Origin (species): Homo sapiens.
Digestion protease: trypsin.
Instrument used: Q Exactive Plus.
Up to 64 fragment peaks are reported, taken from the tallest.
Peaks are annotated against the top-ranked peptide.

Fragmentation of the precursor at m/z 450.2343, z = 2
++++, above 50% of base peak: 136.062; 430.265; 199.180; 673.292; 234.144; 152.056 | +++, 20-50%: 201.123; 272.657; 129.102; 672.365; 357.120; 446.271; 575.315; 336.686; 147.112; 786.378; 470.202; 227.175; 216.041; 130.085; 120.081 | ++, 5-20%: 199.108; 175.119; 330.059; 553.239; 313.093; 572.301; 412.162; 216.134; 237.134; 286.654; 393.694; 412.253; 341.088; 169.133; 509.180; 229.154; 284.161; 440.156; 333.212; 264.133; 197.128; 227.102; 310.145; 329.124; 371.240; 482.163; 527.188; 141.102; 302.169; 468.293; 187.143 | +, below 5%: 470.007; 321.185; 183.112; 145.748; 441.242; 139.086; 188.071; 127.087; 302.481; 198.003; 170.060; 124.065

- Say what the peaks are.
  129.10 (y1-H2O), 130.09 (y1-NH3), 147.11 (y1), 199.18 (a2), 216.04 (imm. Y(ph)), 216.13 (y2-H2O), 227.18 (b2), 234.14 (y2), 284.16 (internal PVS), 333.21 (y3), 393.69 (y6^2), 412.25 (y4-H2O), 430.27 (y4), 440.16 (internal Y(+79.97)PV), 470.20 (b3), 527.19 (internal Y(+79.97)PVS), 553.24 (internal LY(+79.97)PV), 673.29 (y5), 786.38 (y6)

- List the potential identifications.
  LLY(+79.97)PVSK (confidence 99%)

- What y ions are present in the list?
  y1, y2, y3, y4, y5 and y6.

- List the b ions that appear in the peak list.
  b2 and b3.